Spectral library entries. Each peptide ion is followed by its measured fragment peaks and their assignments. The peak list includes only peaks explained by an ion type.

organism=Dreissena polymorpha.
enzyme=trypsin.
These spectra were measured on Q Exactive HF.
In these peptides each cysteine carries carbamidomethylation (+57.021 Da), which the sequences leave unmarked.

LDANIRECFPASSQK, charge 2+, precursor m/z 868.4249
120.081; 16 (imm. F)
129.102; 67 (y1-H2O)
130.086; 32 (y1-NH3)
147.113; 45 (y1)
169.097; 13 (internal PA)
216.098; 22 (internal SQ)
229.118; 27 (b2)
238.117; 7 (internal PAS-H2O)
256.129; 13 (internal PAS)
257.160; 35 (y2-H2O)
258.144; 47 (y2-NH3)
275.170; 17 (y2)
362.203; 51 (y3)
396.190; 6 (b4-H2O)
414.196; 20 (b4)
432.210; 7 (y4-NH3)
449.238; 44 (y4)
599.314; 6 (y6-H2O)
600.297; 6 (y6-NH3)
617.325; 68 (y6)
683.387; 5 (b6)
754.368; 68 (y13^2)
764.396; 6 (y7)
812.421; 6 (b7)
859.415; 13 (prec-H2O^2)
859.915; 24 (prec-NH3^2)
972.446; 27 (b8)
1053.471; 8 (y9)
1091.532; 74 (a9)
1102.498; 6 (b9-NH3)
1119.525; 100 (b9)
1192.547; 12 (y10-NH3)
1209.564; 6 (y10)
1259.622; 39 (a11)
1287.616; 54 (b11)
1356.638; 17 (b12-H2O)
1374.645; 19 (b12)
1433.685; 20 (a13)
1443.673; 13 (b13-H2O)
1461.680; 36 (b13)
1561.746; 20 (a14)
1589.725; 16 (b14)
1590.739; 20 (b14 13C)
How sure: 99%

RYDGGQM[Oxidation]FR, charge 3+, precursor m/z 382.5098
84.045; 93 (imm. Q-NH3)
101.071; 13 (imm. Q)
112.087; 15 (imm. R-NH3)
120.081; 45 (imm. F)
136.076; 16 (imm. Y)
157.109; 22 (y1-H2O)
158.093; 18 (y1-NH3)
175.119; 100 (y1)
305.157; 12 (y2-NH3)
320.171; 13 (b2)
322.188; 62 (y2)
405.223; 47 (y3-CH4SO)
435.198; 61 (b3)
492.217; 50 (b4)
549.237; 45 (b5)
580.251; 13 (y4-NH3)
How sure: 99%